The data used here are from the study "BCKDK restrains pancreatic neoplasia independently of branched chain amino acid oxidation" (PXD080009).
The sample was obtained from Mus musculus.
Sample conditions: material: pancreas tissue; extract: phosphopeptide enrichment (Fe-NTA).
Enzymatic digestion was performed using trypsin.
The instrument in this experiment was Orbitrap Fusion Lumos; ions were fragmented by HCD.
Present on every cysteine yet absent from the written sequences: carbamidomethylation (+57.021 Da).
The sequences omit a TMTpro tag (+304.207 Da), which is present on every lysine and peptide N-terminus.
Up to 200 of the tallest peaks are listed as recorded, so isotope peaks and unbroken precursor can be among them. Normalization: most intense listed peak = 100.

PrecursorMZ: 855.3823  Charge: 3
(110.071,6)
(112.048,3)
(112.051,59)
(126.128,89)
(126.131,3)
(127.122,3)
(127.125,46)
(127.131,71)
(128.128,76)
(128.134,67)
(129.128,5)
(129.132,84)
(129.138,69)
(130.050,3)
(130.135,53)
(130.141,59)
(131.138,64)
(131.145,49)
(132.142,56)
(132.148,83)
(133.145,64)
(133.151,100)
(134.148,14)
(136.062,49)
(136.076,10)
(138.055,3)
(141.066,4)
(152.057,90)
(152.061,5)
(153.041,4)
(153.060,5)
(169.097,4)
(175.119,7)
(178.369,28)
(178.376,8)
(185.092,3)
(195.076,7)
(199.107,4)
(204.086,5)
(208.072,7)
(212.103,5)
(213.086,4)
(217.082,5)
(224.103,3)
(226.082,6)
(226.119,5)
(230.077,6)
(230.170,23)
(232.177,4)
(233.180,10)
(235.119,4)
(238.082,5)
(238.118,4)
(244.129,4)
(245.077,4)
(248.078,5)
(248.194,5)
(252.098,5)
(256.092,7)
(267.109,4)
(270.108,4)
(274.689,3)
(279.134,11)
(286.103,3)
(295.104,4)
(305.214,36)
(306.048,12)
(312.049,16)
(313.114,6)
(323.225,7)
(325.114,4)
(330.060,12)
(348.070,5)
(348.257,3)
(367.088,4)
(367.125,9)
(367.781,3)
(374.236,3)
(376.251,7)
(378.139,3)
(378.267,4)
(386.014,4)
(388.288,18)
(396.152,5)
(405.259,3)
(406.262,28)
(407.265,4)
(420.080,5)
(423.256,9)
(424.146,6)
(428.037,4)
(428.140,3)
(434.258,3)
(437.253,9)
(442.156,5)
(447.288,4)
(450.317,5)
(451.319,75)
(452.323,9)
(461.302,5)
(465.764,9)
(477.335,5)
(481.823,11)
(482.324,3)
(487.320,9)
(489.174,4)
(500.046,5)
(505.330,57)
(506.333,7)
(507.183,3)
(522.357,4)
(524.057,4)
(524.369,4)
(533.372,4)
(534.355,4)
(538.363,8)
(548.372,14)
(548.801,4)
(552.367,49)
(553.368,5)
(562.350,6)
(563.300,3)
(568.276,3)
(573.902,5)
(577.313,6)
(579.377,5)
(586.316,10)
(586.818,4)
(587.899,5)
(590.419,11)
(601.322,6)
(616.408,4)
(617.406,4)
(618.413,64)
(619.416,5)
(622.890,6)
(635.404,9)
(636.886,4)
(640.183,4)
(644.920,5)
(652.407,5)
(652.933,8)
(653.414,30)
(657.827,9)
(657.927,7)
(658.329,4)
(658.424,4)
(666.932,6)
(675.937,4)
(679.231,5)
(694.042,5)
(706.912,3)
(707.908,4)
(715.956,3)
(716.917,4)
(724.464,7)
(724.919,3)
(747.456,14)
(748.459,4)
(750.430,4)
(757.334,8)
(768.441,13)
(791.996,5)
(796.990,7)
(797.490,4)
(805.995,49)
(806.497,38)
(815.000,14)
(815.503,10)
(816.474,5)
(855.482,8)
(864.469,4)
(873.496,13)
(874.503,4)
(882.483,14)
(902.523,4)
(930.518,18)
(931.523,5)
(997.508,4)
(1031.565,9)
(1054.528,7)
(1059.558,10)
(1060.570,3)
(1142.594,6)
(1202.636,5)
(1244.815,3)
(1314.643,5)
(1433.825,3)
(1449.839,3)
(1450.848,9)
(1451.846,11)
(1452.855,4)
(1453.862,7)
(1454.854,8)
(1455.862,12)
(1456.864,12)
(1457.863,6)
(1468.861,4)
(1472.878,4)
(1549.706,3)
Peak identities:
mz,ion
133.151,reporter ion
126.128,reporter ion
129.132,reporter ion
132.148,reporter ion
128.128,reporter ion
451.319,y1
127.131,reporter ion
129.138,reporter ion
128.134,reporter ion
133.145,reporter ion
618.413,b3
131.138,reporter ion
130.141,reporter ion
505.330,b2
132.142,reporter ion
130.135,reporter ion
552.367,y2
131.145,reporter ion
127.125,reporter ion
305.214,intact tag
653.414,y3
406.262,b1
930.518,b7-H3PO4
134.148,reporter ion
882.483,y5
747.456,b4
873.496,b6-H3PO4
768.441,y4
590.419,a3
1059.558,b8-H3PO4
487.320,b2-H2O
452.323,y1 M+1
635.404,y3-H2O
1054.528,y7
506.333,b2 M+1
230.077,int(GDG)
477.335,a2
816.474,b5-H3PO4
619.416,b3 M+1
931.523,b7-H3PO4 M+1
553.368,y2 M+1
129.128,reporter ion
750.430,y4-H2O
997.508,y6
534.355,y2-H2O
378.267,a1
864.469,y5-H2O
407.265,b1 M+1
748.459,b4 M+1
874.503,b6-H3PO4 M+1
127.122,reporter ion
1060.570,b8-H3PO4 M+1
126.131,reporter ion
Possible peptides:
#1 TVLES[Phospho]GGET[Phospho]GDGDNDTTK, probability 99%
Formula: C86[13C]14H166N22[15N]4O47P2 | Calculated monoisotopic mass: 2563.1225 Da | Precursor mass error: +1.0 ppm | From protein: H/ACA ribonucleoprotein complex subunit DKC1 (Dkc1, Q9ESX5) | Protein positions: 477-494 | Protein's organism: Mus musculus | Residues the ladder does not order: S5-D11